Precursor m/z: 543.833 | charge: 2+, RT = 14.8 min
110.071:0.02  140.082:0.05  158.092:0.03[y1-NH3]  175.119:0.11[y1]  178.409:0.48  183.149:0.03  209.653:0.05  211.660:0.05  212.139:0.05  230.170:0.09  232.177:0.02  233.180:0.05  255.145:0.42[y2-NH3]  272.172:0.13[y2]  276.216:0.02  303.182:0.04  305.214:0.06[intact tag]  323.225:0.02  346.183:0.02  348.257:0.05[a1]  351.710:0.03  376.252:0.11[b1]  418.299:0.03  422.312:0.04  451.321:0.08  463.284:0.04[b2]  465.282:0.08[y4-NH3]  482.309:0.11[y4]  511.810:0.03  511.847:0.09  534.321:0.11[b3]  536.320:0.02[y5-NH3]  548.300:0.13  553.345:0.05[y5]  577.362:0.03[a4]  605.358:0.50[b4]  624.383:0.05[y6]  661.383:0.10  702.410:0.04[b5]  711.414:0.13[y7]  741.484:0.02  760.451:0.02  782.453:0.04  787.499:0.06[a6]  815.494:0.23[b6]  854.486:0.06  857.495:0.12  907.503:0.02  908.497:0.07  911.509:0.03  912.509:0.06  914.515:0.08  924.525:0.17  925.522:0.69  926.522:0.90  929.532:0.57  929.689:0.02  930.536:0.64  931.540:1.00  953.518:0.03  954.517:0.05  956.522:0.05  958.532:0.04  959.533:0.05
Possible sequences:
1. (tmtpro)-ASAAPLPR (prob. 99%)
PTMs: a TMTpro tag on the N-terminus; Elemental formula: C42[13C]7H84N12[15N]2O13; Calculated mass: 1085.6518 Da; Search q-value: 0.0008; Source protein: GDP-fucose protein O-fucosyltransferase 4 (FUT11, Q495W5); Position in protein: 129-136; Species: Homo sapiens; Neutral mass: 1085.651 Da; Order not shown by the fragments: none

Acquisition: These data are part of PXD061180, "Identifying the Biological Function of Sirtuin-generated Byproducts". The origin of the sample is Homo sapiens. Experimental condition: strain: HCT116; material: cell lysate; extract: soluble fraction after 48-58 °C heat gradient; multiplexed treatments: water control, O-acetyl-ADP-ribose, ADP-ribose, nicotinamide, NAD, AMP (1 mM each). The protease used was trypsin. The fragmentation method was HCD, and the measurements were made on Orbitrap Fusion Lumos.